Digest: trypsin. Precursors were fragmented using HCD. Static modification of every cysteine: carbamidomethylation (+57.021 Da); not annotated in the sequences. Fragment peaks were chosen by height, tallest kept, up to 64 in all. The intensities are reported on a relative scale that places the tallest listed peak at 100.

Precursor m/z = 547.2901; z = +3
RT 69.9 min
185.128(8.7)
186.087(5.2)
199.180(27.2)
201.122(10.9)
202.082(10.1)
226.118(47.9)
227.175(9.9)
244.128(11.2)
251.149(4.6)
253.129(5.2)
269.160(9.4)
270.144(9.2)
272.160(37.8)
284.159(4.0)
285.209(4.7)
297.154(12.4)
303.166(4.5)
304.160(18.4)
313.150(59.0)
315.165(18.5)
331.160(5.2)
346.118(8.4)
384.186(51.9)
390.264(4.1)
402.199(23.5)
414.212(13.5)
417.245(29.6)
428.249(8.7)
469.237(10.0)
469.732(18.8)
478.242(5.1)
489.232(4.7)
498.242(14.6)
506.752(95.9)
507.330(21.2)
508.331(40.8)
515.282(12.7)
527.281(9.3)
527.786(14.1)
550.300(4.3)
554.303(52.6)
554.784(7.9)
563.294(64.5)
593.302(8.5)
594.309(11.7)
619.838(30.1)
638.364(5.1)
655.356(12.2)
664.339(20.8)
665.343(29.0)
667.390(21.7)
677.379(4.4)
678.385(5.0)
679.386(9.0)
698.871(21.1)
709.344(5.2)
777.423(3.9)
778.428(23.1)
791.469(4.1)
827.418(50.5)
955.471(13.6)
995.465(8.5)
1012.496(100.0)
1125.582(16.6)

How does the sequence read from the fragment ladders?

Precursor at m/z 547.2901 and 3+, hence neutral mass 1638.848 Da.

Beginning at water plus a proton (19.018), read the y ions from the C-terminus:
y2 304.160: +285.142 = maybe E + R, or V + W; order not shown
y3 417.245: +113.085 = L/I
y4 554.303: +137.058 = H
y5 667.390: +113.087 = L/I
y6 827.418: +160.028 = C(+57.02)
y7 955.471: +128.053 = Q
y8 1012.496: +57.025 = G
y9 1125.582: +113.086 = L/I
From the last y ion up to MH+: 514.27 = a gap that this step does not resolve

b-ion ladder, read starting at the N-terminus, from a single proton (1.007):
b2 244.128: +243.121 = maybe D + K, or G + W, or R + S; order not shown
b3 331.160: +87.032 = S
b4 402.199: +71.039 = A
b5 515.282: +113.083 = L/I

The steps fix {243.121}SALLGQCLHL{285.142}, where a mass stands for residues that they leave open. L is written for L/I.

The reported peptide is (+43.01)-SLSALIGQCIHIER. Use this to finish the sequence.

243.121: (+43.01)-SL, 243.122 by calculation
285.142: ER, 285.144 by calculation
Total: 1638.851 Da calculated, 1638.848 Da from the precursor.

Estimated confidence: 0.99
Peak labels: internal AL at 185.128 | internal GQ at 186.087 | internal LI-CO at 199.180 | internal LS at 201.122 | b2-H2O+ at 226.118 | internal LI at 227.175 | b2+ at 244.128 | internal IH at 251.149 | internal LSA at 272.160 | a3+ at 303.166 | y2+ at 304.160 | b3-H2O+ at 313.150 | b3+ at 331.160 | internal GQC at 346.118 | b4-H2O+ at 384.186 | b4+ at 402.199 | y6++ at 414.212 | y3+ at 417.245 | y7-H2O++ at 469.237 | y7-NH3++ at 469.732 | y7++ at 478.242 | y8-NH3++ at 498.242 | y8++ at 506.752 | b5+ at 515.282 | y4+ at 554.303 | y9-NH3++ at 554.784 | y9++ at 563.294 | y10++ at 619.838 | y11++ at 655.356 | y5+ at 667.390 | y12++ at 698.871 | y6+ at 827.418 | y7+ at 955.471 | y8-NH3+ at 995.465 | y8+ at 1012.496 | y9+ at 1125.582